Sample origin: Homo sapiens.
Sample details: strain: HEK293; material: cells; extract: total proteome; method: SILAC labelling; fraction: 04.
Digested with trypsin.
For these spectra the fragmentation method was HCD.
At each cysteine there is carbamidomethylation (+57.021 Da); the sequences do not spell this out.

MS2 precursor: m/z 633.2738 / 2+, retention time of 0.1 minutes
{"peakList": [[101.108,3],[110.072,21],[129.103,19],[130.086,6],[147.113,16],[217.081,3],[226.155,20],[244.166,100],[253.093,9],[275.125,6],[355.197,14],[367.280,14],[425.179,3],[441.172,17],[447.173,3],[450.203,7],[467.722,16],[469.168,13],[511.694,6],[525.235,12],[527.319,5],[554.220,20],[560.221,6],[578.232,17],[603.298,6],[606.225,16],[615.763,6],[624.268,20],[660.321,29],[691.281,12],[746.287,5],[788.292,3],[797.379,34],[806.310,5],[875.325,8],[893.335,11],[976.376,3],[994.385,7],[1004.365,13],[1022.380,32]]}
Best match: TDDHHGTEEPK
Estimated confidence: 99%
Formula: C51H76N16O22; Calculated mass: 1264.5320 Da; Precursor mass error: +0.8 ppm; Bond coverage: 8 of 10; Protein match: Zinc finger protein 281 (ZNF281, Q9Y2X9); Protein positions: 203-213; Species: Homo sapiens; Neutral mass: 1264.533 Da; Order not shown by the fragments: T1-D2, T7-E8
Peak assignments: 101.11: Imm-K, 110.07: Imm-H, 129.10: y1-H2O+, 130.09: y1-NH3+, 147.11: y1+, 217.08: b2+, 226.16: y2-H2O+, 244.17: y2+, 253.09: int(DH), 275.13: int(HH), 355.20: y3-H2O+, 425.18: int(HGTE), 441.17: a4+, 447.17: b8++, 467.72: y8++, 469.17: b4+, 511.69: b9++, 525.24: y9++, 560.22: b10++, 578.23: a5+, 603.30: y5+, 606.23: b5+, 624.27: prec-H2O++, 660.32: y6+, 746.29: b7-H2O+, 797.38: y7+, 875.33: b8-H2O+, 893.34: b8+, 994.39: a9+, 1004.37: b9-H2O+, 1022.38: b9+